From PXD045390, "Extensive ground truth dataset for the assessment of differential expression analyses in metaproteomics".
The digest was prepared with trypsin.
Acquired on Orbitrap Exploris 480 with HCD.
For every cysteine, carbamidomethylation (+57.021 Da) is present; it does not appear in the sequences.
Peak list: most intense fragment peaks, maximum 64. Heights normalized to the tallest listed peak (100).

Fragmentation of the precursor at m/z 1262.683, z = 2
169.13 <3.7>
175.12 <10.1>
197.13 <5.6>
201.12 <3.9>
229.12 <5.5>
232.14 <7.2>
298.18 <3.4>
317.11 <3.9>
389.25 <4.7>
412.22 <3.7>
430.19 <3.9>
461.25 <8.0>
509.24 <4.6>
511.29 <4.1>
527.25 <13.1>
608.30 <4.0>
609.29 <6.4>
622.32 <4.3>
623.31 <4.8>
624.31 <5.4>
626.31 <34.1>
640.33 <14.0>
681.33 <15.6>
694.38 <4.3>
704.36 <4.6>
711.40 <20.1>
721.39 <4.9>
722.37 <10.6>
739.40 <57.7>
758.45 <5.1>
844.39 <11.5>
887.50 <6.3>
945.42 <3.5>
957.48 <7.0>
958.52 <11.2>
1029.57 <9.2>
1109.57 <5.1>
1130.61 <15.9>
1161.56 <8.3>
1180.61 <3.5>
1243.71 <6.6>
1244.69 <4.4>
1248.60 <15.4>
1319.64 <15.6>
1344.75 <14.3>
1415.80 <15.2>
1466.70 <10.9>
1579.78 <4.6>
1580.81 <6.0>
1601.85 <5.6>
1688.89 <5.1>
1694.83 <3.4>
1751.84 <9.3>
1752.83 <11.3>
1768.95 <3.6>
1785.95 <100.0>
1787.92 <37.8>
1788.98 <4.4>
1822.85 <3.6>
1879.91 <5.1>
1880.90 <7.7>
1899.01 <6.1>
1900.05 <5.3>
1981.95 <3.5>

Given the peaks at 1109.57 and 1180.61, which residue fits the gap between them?
The distance between the peaks is 71.04, which fits the residue mass of alanine (A), 71.04.

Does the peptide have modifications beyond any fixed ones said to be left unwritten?
No modification to report.

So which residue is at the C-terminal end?
It is arginine (R).

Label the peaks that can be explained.
mz,ion
175.12,y1 +R
389.25,y3 +TI
758.45,y6 +QQL
887.50,y7 +E
958.52,y8 +A
1029.57,y9 +A
1130.61,y10 +T
1243.71,y11 +L
1344.75,y12 +T
1415.80,y13 +A
1601.85,y14 +W
1688.89,y15 +S
1785.95,y16 +P
1899.01,y17 +I
197.13,b2 +VP
511.29,b5 +LSN
626.31,b6 +D
739.40,b7 +I
1109.57,b10 +PSW
1180.61,b11 +A
1768.95,y16-NH3
608.30,b6-H2O
609.29,b6-NH3
721.39,b7-H2O
722.37,b7-NH3
169.13,a2
711.40,a7
201.12,LS internal
229.12,DI internal
298.18,PLS internal
317.11,SND internal
412.22,PLSN internal
430.19,LSND internal
527.25,PLSND internal
640.33,PLSNDI internal

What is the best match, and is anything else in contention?
VPLSNDIPSWATLTAAEQQLTIR
Probability: 90%
Other contenders: none in contention